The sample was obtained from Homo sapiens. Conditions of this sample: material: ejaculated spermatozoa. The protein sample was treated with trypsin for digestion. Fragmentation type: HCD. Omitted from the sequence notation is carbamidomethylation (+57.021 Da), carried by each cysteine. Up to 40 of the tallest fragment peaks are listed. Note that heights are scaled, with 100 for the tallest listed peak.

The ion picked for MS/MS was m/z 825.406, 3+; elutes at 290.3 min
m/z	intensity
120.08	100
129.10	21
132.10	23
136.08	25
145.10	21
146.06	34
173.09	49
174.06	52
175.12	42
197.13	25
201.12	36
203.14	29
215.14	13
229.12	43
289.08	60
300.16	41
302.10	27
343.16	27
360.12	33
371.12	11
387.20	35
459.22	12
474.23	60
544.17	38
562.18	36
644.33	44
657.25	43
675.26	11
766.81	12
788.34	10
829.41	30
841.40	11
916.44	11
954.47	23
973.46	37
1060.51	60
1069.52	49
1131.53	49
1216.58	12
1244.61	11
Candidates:
1. (ac)-MDADSLLLSLELASGSGQGLSPDR (99%)
Calculated mass: 2473.2006 Da | Share of listed intensity explained: 58% | Backbone bonds with an ion: 16 of 23 | Protein: Radial spoke head protein 9 homolog (RSPH9, Q9H1X1) | Residues: 1-24 | Organism: Homo sapiens | Order not fixed by the main ion series: D4-S5, L8-E11, G17-Q18, G19-L20, P22-D23
Peak labels:
146.06  a1
174.06  b1
175.12  y1
201.12  int SL
289.08  b2
302.10  int DAD
360.12  b3
387.20  y3
474.23  y4
544.17  b5-H2O
562.18  b5
644.33  y6
657.25  b6-H2O
675.26  b6
788.34  b7
829.41  y8
916.44  y9
973.46  y10
1060.51  y11
1131.53  y12
1244.61  y13